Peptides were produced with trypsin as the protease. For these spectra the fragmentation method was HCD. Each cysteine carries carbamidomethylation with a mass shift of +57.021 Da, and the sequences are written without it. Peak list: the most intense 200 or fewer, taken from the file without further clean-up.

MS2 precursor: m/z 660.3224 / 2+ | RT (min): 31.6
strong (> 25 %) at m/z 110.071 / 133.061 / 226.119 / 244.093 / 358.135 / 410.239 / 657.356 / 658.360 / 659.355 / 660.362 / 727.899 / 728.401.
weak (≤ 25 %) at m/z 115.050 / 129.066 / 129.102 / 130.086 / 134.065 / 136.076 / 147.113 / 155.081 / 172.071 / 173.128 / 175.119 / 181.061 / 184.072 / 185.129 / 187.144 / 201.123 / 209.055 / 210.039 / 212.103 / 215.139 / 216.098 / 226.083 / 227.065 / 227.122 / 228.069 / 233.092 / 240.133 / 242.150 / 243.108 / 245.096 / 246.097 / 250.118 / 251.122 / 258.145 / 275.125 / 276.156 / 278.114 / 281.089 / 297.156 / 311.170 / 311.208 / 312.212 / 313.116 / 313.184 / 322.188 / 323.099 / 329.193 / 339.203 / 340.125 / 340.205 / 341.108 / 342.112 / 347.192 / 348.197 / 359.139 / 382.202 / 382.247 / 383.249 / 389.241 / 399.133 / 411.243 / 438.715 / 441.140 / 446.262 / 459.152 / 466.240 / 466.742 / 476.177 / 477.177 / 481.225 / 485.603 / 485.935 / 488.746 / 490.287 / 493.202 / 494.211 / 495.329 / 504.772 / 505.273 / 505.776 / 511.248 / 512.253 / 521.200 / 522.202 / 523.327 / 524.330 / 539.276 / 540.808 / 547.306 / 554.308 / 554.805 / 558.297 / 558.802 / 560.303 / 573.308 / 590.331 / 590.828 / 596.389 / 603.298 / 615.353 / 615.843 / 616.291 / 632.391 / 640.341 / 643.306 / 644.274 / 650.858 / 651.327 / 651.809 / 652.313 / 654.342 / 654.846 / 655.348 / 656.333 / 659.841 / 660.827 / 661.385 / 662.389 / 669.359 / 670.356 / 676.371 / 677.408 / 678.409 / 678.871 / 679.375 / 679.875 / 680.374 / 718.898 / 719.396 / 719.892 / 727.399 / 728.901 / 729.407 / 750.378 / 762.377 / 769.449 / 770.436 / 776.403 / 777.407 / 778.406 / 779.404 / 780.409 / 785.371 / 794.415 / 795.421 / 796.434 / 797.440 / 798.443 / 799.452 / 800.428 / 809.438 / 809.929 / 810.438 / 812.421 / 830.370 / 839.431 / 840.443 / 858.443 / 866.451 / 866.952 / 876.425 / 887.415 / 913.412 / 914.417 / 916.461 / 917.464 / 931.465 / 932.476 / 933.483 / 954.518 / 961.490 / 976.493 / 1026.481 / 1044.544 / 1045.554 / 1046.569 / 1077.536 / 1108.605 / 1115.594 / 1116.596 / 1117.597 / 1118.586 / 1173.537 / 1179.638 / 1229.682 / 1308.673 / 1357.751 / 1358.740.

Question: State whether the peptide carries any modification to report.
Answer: None.

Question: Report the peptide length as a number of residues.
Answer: Residue count: 11.

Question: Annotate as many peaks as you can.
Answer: 147.11 -> y1 +K, 276.16 -> y2 +E, 389.24 -> y3 +L, 490.29 -> y4 +T, 676.37 -> y5 +W, 839.43 -> y6 +Y, 976.49 -> y7 +H, 488.75 -> y7^2, 1077.54 -> y8 +T, 539.28 -> y8^2, 603.30 -> y10^2 +GA, 172.07 -> b2 +NG, 243.11 -> b3 +A, 481.23 -> b5 +TH, 644.27 -> b6 +Y, 830.37 -> b7 +W, 1173.54 -> b10 +TLE, 129.10 -> y1-H2O, 130.09 -> y1-NH3, 258.15 -> y2-H2O, 226.08 -> b3-NH3, 1026.48 -> b9-H2O, 651.33 -> precursor-H2O^2, 651.81 -> precursor-NH3^2, 110.07 -> immonium H, 136.08 -> immonium Y, 652.31 -> precursor-NH3^2 iso1

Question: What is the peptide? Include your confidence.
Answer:
1. NGATHYWTLEK (0.99)

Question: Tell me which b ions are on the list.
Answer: b2, b3, b5, b6, b7 and b10.